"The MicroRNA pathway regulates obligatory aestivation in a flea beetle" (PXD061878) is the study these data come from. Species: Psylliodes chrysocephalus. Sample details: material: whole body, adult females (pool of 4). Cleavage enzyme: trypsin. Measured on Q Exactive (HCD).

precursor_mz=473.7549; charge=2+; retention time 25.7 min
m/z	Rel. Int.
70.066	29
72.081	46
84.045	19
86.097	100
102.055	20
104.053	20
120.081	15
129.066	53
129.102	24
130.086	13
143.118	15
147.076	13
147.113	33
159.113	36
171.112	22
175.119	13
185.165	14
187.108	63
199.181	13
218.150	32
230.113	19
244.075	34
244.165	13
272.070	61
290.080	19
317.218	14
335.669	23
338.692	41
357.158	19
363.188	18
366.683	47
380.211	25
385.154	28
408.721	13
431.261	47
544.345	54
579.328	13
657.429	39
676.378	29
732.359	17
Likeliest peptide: EC(cam)IINVAK
Estimated confidence: 99%
Mods: carbamidomethylation on C2; Precursor error: -0.1 ppm; Matched intensity: 50%; Bonds covered: 6 of 7; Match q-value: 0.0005; Protein match: T-complex protein 1 subunit alpha (PSYICH_LOCUS13950, A0A9P0D6S4); Precursor neutral mass: 945.495 Da; Order not fixed by the main ion series: E1-C2
Ions assigned: 72.081 Imm-V; 84.045 Imm-E-H2O; 86.097 Imm-L/I; 102.055 a1+; 129.102 y1-H2O+; 130.086 y1-NH3+; 143.118 int(VA-CO); 147.113 y1+; 171.112 int(VA); 218.150 y2+; 272.070 b2-H2O+; 290.080 b2+; 317.218 y3+; 385.154 b3-H2O+; 431.261 y4+; 544.345 y5+; 657.429 y6+